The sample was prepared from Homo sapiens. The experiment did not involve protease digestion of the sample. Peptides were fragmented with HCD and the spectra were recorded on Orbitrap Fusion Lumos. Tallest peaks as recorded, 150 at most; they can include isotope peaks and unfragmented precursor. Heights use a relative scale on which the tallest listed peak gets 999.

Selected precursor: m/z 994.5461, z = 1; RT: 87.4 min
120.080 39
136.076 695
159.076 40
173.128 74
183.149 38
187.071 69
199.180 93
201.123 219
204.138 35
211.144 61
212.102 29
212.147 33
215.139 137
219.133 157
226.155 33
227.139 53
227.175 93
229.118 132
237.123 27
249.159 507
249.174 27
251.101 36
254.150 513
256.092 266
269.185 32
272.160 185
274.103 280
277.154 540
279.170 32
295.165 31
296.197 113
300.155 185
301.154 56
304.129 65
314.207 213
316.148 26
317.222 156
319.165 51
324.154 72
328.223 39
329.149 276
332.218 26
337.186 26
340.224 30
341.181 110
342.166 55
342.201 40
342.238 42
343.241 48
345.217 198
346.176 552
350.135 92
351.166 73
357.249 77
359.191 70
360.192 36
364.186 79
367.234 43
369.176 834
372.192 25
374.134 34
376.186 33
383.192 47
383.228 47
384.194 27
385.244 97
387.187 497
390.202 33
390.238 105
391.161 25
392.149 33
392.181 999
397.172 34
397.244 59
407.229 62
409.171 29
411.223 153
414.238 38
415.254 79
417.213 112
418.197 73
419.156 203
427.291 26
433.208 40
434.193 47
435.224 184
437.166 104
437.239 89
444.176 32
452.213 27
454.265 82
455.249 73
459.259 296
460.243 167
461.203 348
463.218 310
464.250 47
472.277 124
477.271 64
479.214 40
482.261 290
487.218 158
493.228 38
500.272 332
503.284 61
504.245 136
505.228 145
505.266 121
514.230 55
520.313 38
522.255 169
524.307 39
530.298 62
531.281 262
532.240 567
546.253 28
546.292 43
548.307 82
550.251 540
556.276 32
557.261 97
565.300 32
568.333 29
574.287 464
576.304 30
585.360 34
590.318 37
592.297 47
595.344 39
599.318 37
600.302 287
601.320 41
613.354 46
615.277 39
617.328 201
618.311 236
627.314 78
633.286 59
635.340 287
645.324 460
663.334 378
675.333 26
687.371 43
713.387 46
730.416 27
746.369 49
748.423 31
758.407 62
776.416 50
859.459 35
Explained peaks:
* 136.076 = imm(Y)
* 201.123 = y2-H2O
* 219.133 = y2
* 249.159 = a2
* 254.150 = int. ASL-H2O
* 256.092 = int. DAS-H2O
* 272.160 = int. ASL
* 274.103 = int. DAS
* 277.154 = b2
* 300.155 = int. LDA
* 314.207 = y3-H2O
* 328.223 = int. LIT
* 332.218 = y3
* 364.186 = a3
* 385.244 = int. ASLI
* 387.187 = int. LDAS
* 392.181 = b3
* 415.254 = int. SLIT
* 427.291 = y4-H2O
* 435.224 = a4
* 463.218 = b4
* 522.255 = a5
* 532.240 = b5-H2O
* 550.251 = b5
* 585.360 = y6-H2O
* 635.340 = a6
* 645.324 = b6-H2O
* 663.334 = b6
* 748.423 = a7
* 758.407 = b7-H2O
* 776.416 = b7
* 859.459 = b8-H2O
Candidate sequences:
1. YLDASLITV	good, 90%
Theoretical neutral mass: 993.5383 Da
Mass error: +0.6 ppm
Share of listed intensity explained: 44%
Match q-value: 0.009
Protein's organism: Homo sapiens
Precursor neutral mass: 993.539 Da